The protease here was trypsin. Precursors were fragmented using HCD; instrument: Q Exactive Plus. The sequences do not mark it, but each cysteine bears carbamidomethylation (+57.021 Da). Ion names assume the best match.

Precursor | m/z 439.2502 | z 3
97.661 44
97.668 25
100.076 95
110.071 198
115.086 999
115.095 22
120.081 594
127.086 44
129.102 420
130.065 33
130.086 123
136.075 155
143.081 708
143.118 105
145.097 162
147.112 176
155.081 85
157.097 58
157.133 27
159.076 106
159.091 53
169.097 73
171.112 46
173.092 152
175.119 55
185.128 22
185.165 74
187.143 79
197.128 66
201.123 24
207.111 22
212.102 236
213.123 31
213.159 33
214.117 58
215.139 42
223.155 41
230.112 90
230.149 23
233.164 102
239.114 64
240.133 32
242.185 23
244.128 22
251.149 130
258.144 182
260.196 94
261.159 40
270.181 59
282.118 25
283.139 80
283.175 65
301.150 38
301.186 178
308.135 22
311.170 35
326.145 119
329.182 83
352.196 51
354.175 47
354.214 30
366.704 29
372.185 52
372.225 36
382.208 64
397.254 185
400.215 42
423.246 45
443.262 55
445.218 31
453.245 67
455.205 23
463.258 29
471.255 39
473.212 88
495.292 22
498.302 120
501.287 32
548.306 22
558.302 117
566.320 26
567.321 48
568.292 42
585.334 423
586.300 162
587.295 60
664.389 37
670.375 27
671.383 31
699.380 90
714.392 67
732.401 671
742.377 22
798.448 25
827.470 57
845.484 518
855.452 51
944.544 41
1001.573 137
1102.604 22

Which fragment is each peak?
147.112 is y1; 260.196 is y2; 397.254 is y3; 498.302 is y4; 585.334 is y5; 732.401 is y6; 366.704 is y6 2+; 845.484 is y7; 423.246 is y7 2+; 1001.573 is y9; 501.287 is y9 2+; 143.081 is b2; 214.117 is b3; 372.185 is b5; 471.255 is b6; 129.102 is y1-H2O; 130.086 is y1-NH3; 242.185 is y2-H2O; 567.321 is y5-H2O; 714.392 is y6-H2O; 827.470 is y7-H2O; 354.175 is b5-H2O; 453.245 is b6-H2O; 115.086 is a2; 443.262 is a6; 145.097 is internal-AT-CO; 155.081 is internal-AT-H2O; 157.097 is internal-GV; 159.076 is internal-TG; 173.092 is internal-AT; 185.165 is internal-VL-CO; 212.102 is internal-ATG-H2O; 213.159 is internal-VL; 223.155 is internal-HL-CO; 230.112 is internal-ATG; 233.164 is internal-LF-CO; 239.114 is internal-TH; 240.133 is internal-TGV-H2O; 244.128 is internal-AAT; 251.149 is internal-HL; 258.144 is internal-TGV; 261.159 is internal-LF; 270.181 is internal-GVL; 301.150 is internal-AATG; 308.135 is internal-STH-H2O; 326.145 is internal-STH; 329.182 is internal-ATGV; 352.196 is internal-THL; 473.212 is internal-FSTH; 110.071 is immonium H; 120.081 is immonium F

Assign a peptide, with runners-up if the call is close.
* AAATGVLFSTHLK, 0.99

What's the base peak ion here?
The peak at m/z 115.086 comes from a2, that is, the first 2 residues (AA), charge 1+, minus CO.

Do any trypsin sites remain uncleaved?
No.